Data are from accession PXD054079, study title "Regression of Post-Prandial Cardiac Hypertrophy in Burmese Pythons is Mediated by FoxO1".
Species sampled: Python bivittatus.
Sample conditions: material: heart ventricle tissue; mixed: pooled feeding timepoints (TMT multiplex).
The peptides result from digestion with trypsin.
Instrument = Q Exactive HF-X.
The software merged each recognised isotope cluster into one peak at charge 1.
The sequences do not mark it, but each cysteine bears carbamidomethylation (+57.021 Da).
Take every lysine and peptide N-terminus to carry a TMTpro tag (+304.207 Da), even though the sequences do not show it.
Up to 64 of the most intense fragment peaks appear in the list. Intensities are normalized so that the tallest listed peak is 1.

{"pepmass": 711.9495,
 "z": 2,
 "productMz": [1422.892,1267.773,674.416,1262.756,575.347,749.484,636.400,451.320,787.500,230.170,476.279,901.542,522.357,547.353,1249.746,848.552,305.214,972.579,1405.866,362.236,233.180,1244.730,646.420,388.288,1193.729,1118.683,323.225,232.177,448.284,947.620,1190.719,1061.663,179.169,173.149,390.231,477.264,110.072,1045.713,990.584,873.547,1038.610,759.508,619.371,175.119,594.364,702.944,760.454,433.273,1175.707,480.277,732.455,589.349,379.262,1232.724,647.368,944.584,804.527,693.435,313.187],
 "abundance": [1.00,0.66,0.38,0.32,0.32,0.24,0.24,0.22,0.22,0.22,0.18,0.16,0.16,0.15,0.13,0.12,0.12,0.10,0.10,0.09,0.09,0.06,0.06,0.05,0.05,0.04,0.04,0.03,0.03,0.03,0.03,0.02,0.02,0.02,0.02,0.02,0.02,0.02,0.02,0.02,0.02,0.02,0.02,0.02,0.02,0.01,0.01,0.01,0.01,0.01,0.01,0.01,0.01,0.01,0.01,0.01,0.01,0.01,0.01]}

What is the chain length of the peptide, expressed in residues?
Residues: 8.

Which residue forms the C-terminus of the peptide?
Lysine, i.e. K.

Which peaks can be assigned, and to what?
{"451.320": "y1 +K", "522.357": "y2 +A", "636.400": "y3 +N", "749.484": "y4 +L", "848.552": "y5 +V", "947.620": "y6 +V", "1061.663": "y7 +N", "362.236": "b1 +G", "476.279": "b2 +N", "575.347": "b3 +V", "674.416": "b4 +V", "787.500": "b5 +L", "901.542": "b6 +N", "972.579": "b7 +A", "619.371": "y3-NH3", "732.455": "y4-NH3", "448.284": "a2", "547.353": "a3", "646.420": "a4", "759.508": "a5", "873.547": "a6", "944.584": "a7", "702.944": "prec-H2O++", "1422.892": "prec", "313.187": "int NVV", "305.214": "intact tag"}

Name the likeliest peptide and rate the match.
GNVVLNAK 0.99

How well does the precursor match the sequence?
The mass error is -0.5 ppm, as the calculated m/z is 711.9498.